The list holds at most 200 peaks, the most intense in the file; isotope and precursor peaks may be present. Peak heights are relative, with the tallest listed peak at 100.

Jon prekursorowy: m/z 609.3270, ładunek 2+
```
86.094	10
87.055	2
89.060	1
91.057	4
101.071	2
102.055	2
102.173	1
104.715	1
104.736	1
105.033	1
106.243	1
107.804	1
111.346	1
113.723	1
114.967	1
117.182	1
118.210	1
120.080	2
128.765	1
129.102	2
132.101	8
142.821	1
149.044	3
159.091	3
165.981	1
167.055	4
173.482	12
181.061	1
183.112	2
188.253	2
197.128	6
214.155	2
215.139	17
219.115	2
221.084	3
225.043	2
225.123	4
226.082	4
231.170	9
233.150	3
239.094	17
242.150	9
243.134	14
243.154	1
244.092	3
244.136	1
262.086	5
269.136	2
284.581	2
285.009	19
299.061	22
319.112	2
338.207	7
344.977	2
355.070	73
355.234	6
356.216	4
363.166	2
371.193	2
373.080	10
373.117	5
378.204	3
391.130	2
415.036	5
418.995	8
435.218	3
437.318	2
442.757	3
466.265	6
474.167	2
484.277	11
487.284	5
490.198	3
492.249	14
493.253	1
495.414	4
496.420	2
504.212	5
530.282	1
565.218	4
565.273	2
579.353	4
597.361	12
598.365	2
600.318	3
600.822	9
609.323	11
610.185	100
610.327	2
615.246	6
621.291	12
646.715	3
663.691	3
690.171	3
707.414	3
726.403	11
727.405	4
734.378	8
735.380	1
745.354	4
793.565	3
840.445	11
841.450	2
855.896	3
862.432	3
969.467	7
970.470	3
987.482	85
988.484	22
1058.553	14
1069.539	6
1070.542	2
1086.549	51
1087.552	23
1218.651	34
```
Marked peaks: y1 +L at 132.101 | y2 +V at 231.170 | y3 +M[+15.9949] at 378.204 | y4 +N at 492.249 | y5 +E at 621.291 | y6 +I at 734.378 | y7 +Q at 862.432 | b2 +EL at 243.134 | b3 +L at 356.216 | b4 +Q at 484.277 | b5 +I at 597.361 | b6 +E at 726.403 | b7 +N at 840.445 | b8 +M[+15.9949] at 987.482 | b9 +V at 1086.549 | b2-H2O at 225.123 | b3-H2O at 338.207 | b4-H2O at 466.265 | b5-H2O at 579.353 | b8-H2O at 969.467 | a1 at 102.055 | a2 at 215.139 | a9 at 1058.553 | precursor-H2O^2+ at 600.318 | precursor^2+ at 609.323 | internal-LQ-CO at 214.155 | internal-EN-H2O at 226.082 | internal-LQ at 242.150 | internal-EN at 244.092 | internal-NM[+15.9949] at 262.086 | internal-LLQ at 355.234 | internal-QIE at 371.193 | internal-ENM[+15.9949]-H2O at 373.117 | internal-ENM[+15.9949] at 391.130 | internal-ENM[+15.9949]V at 490.198 | internal-IENM[+15.9949] at 504.212 | imm. L/I at 86.094 | imm. N at 87.055 | imm. Q at 101.071 | internal-LQ M+1 at 243.154 | b2 M+1 at 244.136 | y4 M+1 at 493.253 | b5 M+1 at 598.365 | b6 M+1 at 727.405 | y6 M+1 at 735.380 | b7 M+1 at 841.450 | b8-H2O M+1 at 970.470 | b8 M+1 at 988.484 | b9 M+1 at 1087.552
Possible identities:
  ELLQIENM[+15.9949]VL (0.99)
Calculated mass: 1216.6373 Da; Precursor error: +1.7 ppm; Share of listed intensity explained: 51%; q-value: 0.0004; Protein match: Dihydroxyacetone phosphate acyltransferase (GNPAT, O15228); Residues: 374-383; Protein's organism: Homo sapiens; Neutral mass: 1216.639 Da

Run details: The analysed material came from Homo sapiens. Experimental condition: run type: fraction series; strain: SK-N-MC expressing HLA-A*02:01; material: cells; health: Ewing sarcoma; treatment: untreated; extract: HLA class I peptides (bb7.2 immunoprecipitation); fraction: 2. Peptides analyzed as is, no protease digest. The instrument used was Orbitrap Fusion.